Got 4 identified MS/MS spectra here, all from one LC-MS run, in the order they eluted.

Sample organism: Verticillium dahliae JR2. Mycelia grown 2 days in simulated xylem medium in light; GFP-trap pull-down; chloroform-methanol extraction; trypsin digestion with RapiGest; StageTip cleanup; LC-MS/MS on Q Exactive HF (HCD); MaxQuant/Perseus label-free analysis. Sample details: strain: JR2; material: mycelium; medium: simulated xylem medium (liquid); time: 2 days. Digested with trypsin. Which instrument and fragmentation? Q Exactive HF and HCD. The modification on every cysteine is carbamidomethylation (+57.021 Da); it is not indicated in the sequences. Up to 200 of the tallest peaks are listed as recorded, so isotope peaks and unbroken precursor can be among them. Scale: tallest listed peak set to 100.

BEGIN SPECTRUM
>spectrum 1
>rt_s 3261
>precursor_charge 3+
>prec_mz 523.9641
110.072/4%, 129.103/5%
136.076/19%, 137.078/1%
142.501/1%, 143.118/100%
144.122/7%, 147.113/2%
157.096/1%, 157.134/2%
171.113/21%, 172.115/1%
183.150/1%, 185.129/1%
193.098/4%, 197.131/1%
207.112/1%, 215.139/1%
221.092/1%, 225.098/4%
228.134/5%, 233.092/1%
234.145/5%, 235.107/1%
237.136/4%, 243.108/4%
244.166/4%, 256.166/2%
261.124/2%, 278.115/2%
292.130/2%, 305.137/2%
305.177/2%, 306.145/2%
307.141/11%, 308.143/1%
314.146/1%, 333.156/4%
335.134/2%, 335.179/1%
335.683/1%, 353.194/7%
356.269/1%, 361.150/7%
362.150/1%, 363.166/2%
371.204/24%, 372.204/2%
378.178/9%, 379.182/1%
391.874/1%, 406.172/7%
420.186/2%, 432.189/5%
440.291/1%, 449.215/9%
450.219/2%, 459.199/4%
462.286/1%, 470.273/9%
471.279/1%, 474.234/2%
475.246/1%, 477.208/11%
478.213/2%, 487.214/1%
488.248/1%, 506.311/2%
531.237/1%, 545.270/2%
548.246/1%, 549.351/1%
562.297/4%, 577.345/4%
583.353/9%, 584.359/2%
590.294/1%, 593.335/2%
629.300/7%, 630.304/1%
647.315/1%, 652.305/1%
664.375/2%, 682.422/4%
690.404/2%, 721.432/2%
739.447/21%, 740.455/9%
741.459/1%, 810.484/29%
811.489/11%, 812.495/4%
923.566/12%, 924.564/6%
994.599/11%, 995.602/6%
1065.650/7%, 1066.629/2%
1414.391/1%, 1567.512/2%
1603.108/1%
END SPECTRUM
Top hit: GLGGGYAAIAGVLVHSK (near certain)
Molecular formula: C71H116N20O20 | Calculated mass: 1568.8675 Da | Neutral mass: 1568.870 Da
Labelled peaks:
Imm-H: 110.072
y1-H2O: 129.103
Imm-Y: 136.076
Imm-Y iso1: 137.078
a2: 143.118
a2 iso1: 144.122
y1: 147.113
GV internal: 157.096
AI-CO internal: 157.134
b2: 171.113
b2 iso1: 172.115
AI internal: 185.129
GY-CO internal: 193.098
YA-CO internal: 207.112
GY internal: 221.092
HS internal: 225.098
b3: 228.134
y2: 234.145
YA internal: 235.107
VH internal: 237.136
AAI internal: 256.166
GGY internal: 278.115
GYA internal: 292.130
YAA internal: 306.145
GGGY internal: 335.134
y3-H2O: 353.194
GYAA internal: 363.166
y3: 371.204
y3 iso1: 372.204
y9(2+): 462.286
y4: 470.273
y4 iso1: 471.279
y5: 583.353
y5 iso1: 584.359
b8-H2O: 629.300
b8-H2O iso1: 630.304
b8: 647.315
y6: 682.422
y7-H2O: 721.432
y7: 739.447
y7 iso1: 740.455
y7 iso2: 741.459
y8: 810.484
y8 iso1: 811.489
y8 iso2: 812.495
y9: 923.566
y9 iso1: 924.564
y10: 994.599
y10 iso1: 995.602
y11: 1065.650

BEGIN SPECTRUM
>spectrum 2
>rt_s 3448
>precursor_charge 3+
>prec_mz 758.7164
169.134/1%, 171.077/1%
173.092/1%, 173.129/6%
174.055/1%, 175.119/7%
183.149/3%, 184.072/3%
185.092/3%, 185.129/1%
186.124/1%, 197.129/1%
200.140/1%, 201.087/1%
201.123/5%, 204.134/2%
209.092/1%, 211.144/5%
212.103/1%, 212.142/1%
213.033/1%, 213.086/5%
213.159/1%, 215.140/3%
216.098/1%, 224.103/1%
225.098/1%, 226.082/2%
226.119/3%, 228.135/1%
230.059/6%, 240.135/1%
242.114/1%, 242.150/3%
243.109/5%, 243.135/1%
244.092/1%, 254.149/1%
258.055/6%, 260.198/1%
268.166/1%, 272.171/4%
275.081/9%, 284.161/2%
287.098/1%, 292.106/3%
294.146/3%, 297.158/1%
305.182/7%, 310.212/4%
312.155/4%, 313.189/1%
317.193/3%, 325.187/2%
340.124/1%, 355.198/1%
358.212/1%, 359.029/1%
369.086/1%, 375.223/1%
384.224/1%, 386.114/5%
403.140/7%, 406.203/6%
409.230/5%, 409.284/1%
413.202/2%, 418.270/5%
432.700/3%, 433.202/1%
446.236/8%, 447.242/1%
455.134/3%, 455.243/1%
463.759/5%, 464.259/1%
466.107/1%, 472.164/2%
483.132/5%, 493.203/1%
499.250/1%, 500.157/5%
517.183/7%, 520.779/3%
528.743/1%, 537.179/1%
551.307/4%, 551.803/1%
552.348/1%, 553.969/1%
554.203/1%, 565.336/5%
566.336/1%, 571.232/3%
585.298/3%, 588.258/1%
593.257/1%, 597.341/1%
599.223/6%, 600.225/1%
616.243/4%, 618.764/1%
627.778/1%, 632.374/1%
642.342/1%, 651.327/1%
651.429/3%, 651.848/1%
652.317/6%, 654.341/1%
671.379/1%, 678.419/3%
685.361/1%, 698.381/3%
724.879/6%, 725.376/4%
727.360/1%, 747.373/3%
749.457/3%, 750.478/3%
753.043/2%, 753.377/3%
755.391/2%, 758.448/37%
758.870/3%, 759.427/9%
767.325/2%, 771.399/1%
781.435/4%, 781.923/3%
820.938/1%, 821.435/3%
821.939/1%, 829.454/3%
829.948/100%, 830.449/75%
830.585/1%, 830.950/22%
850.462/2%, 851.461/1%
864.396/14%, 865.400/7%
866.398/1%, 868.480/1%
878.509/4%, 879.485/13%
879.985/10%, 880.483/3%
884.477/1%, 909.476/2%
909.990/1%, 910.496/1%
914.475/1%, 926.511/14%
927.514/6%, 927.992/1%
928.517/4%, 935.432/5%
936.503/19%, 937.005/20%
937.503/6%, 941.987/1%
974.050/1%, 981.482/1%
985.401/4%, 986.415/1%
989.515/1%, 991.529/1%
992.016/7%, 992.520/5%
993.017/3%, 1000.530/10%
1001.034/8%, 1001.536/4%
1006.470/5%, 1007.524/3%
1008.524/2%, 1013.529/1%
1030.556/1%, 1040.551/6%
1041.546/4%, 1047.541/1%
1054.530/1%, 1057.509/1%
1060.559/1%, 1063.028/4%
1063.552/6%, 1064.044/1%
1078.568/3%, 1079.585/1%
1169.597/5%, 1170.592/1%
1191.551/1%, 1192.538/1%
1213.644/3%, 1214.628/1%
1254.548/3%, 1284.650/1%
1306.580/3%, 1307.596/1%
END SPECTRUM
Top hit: CNQNVPLFAEAVTLRDEAAR (near certain)
Molecular formula: C96H156N30O32S | Calculated mass: 2273.1223 Da | Neutral mass: 2273.127 Da
Labelled peaks:
VP-CO internal: 169.134
AE-CO internal: 173.092
VT-CO internal: 173.129
y1: 175.119
PL-CO internal: 183.149
VP internal: 197.129
AE internal: 201.087
VT internal: 201.123
PL internal: 211.144
TL internal: 215.140
NQ internal: 243.109
b2-NH3: 258.055
b2: 275.081
VPL internal: 310.212
y3: 317.193
PLF internal: 358.212
b3-NH3: 386.114
b3: 403.140
y4: 446.236
y4 iso1: 447.242
b4-NH3: 500.157
b4: 517.183
y10(2+): 551.307
y10(2+) iso1: 551.803
b5-NH3: 599.223
b5-NH3 iso1: 600.225
y12-H2O(2+): 642.342
y13(2+): 724.879
y13(2+) iso1: 725.376
precursor-NH3(3+): 753.043
precursor-NH3(3+) iso1: 753.377
y15-H2O(2+): 820.938
y15-NH3(2+): 821.435
y15-NH3(2+) iso1: 821.939
y15(2+): 829.948
y15(2+) iso1: 830.449
y15(2+) iso2: 830.950
y16(2+): 879.485
y16(2+) iso1: 879.985
y16(2+) iso2: 880.483
y8-NH3: 914.475
y17-NH3(2+): 927.992
y17(2+): 936.503
y17(2+) iso1: 937.005
y17(2+) iso2: 937.503
y18-H2O(2+): 991.529
y18-NH3(2+): 992.016
y18-NH3(2+) iso1: 992.520
y18-NH3(2+) iso2: 993.017
y18(2+): 1000.530
y18(2+) iso1: 1001.034
y18(2+) iso2: 1001.536
y9: 1030.556
y12-NH3: 1284.650

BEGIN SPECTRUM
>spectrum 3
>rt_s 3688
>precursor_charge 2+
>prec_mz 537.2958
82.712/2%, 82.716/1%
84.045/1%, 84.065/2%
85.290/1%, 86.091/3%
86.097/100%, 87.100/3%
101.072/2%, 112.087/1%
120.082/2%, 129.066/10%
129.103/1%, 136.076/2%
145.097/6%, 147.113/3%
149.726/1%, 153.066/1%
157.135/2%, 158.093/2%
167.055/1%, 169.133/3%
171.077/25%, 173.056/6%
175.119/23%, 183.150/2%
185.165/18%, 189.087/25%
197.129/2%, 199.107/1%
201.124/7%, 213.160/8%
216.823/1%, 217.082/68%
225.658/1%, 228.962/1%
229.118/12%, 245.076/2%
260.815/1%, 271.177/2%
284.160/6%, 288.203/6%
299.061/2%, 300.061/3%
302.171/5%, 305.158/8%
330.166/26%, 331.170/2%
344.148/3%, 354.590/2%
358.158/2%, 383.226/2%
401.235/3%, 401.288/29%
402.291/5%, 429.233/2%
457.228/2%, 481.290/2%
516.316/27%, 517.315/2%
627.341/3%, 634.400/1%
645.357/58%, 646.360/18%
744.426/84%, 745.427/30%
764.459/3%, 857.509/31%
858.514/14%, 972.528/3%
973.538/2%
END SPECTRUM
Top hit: TDIVEDLLR (near certain)
Molecular formula: C46H80N12O17 | Calculated mass: 1072.5764 Da | Protein: Clathrin heavy chain (BJF96_g10103, A0A2J8E1J3) | Neutral mass: 1072.577 Da
Labelled peaks:
Imm-E-H2O: 84.045
Imm-L/I: 86.097
Imm-L/I iso1: 87.100
Imm-R-NH3: 112.087
y1-NH3: 158.093
y1: 175.119
IV-CO internal: 185.165
a2: 189.087
DI-CO internal: 201.124
IV internal: 213.160
b2: 217.082
DI internal: 229.118
ED internal: 245.076
y2-NH3: 271.177
y2: 288.203
a3: 302.171
b3: 330.166
b3 iso1: 331.170
VED internal: 344.148
y3: 401.288
y3 iso1: 402.291
b4: 429.233
DIVE internal: 457.228
y4: 516.316
y4 iso1: 517.315
y5-H2O: 627.341
y5: 645.357
y5 iso1: 646.360
y6: 744.426
y6 iso1: 745.427
y7: 857.509
y7 iso1: 858.514
y8: 972.528
y8 iso1: 973.538

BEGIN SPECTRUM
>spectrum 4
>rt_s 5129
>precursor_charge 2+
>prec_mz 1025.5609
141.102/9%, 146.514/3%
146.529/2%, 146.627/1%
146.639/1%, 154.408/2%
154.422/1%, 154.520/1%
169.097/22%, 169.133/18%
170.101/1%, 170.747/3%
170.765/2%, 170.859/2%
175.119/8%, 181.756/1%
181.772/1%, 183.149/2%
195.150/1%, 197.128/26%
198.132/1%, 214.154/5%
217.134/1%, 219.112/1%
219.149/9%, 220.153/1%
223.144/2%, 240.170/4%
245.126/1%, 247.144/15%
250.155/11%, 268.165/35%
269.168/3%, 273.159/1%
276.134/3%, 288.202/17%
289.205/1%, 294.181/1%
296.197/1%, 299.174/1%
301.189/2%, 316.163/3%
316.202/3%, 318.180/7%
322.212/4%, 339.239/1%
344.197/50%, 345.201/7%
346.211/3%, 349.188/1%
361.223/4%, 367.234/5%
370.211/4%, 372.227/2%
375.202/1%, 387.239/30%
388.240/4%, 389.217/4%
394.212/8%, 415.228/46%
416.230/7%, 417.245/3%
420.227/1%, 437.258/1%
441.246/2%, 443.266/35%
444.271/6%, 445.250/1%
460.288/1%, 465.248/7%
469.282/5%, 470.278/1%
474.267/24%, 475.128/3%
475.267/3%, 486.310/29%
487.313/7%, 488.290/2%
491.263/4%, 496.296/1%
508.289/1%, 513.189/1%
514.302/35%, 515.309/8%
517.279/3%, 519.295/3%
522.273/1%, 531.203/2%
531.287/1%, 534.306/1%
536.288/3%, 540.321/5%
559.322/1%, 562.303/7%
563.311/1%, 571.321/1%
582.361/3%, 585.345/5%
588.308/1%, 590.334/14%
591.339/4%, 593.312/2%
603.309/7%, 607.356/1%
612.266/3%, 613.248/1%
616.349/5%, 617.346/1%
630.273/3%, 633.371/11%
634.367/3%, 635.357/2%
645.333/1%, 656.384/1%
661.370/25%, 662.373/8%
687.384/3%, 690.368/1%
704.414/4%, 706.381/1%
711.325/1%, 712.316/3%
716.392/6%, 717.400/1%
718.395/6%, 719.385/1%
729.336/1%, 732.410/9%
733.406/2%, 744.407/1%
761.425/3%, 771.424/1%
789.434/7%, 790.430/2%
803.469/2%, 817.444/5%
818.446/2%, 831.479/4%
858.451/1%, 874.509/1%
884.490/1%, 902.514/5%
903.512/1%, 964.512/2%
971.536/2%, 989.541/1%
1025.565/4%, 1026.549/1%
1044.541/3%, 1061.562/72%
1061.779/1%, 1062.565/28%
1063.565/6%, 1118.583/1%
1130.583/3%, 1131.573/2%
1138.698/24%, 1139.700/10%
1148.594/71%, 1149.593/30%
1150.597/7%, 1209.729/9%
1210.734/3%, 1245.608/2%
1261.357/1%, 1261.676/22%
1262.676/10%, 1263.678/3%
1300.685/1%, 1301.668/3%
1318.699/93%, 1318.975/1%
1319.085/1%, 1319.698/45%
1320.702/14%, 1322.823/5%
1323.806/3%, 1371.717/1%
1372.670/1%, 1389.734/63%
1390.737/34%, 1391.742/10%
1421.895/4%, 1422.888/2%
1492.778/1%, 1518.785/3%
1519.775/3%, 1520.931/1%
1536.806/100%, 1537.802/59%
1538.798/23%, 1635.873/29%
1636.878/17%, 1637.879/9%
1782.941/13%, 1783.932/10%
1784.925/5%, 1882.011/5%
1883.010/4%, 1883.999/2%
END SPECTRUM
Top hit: APVFVFAGLSPFTLEGELR (near certain)
Molecular formula: C98H148N22O26 | Calculated mass: 2049.0935 Da | Protein: Uncharacterized protein (BJF96_g3216, A0A2J8F4F9) | Neutral mass: 2049.107 Da
Labelled peaks:
a2: 141.102
b2: 169.097
PV-CO internal: 169.133
b2 iso1: 170.101
y1: 175.119
PV internal: 197.128
PV internal iso1: 198.132
PF-CO internal: 217.134
FA internal: 219.112
VF-CO internal: 219.149
VF-CO internal iso1: 220.153
a3: 240.170
PF internal: 245.126
VF internal: 247.144
b3-H2O: 250.155
b3: 268.165
b3 iso1: 269.168
FAG internal: 276.134
y2: 288.202
y2 iso1: 289.205
VFA internal: 318.180
PVF internal: 344.197
PVF internal iso1: 345.201
VFV internal: 346.211
VFAG internal: 375.202
FAGL internal: 389.217
FVF internal: 394.212
y3: 417.245
PVFV internal: 443.266
PVFV internal iso1: 444.271
FVFA internal: 465.248
y4: 474.267
y4 iso1: 475.267
a5: 486.310
a5 iso1: 487.313
b5-H2O: 496.296
b5: 514.302
b5 iso1: 515.309
y9(2+): 531.287
PVFVF internal: 590.334
PVFVF internal iso1: 591.339
y5: 603.309
a6: 633.371
b6: 661.370
b6 iso1: 662.373
a7: 704.414
y6: 716.392
y6 iso1: 717.400
b7: 732.410
b8-H2O: 771.424
b8: 789.434
y7: 817.444
y7 iso1: 818.446
b9: 902.514
b9 iso1: 903.512
y8: 964.512
b10-H2O: 971.536
b10: 989.541
y9-NH3: 1044.541
y9: 1061.562
y9 iso1: 1062.565
y9 iso2: 1063.565
y10-H2O: 1130.583
y10-NH3: 1131.573
y10: 1148.594
y10 iso1: 1149.593
y10 iso2: 1150.597
y11: 1261.676
y11 iso1: 1262.676
y11 iso2: 1263.678
y12-H2O: 1300.685
y12-NH3: 1301.668
y12: 1318.699
y12 iso1: 1319.698
y12 iso2: 1320.702
y13-H2O: 1371.717
y13: 1389.734
y13 iso1: 1390.737
y13 iso2: 1391.742
y14-H2O: 1518.785
y14-H2O iso1: 1519.775
y14: 1536.806
y14 iso1: 1537.802
y14 iso2: 1538.798
y15: 1635.873
y15 iso1: 1636.878
y15 iso2: 1637.879
y16: 1782.941
y16 iso1: 1783.932
y16 iso2: 1784.925
y17: 1882.011
y17 iso1: 1883.010
y17 iso2: 1883.999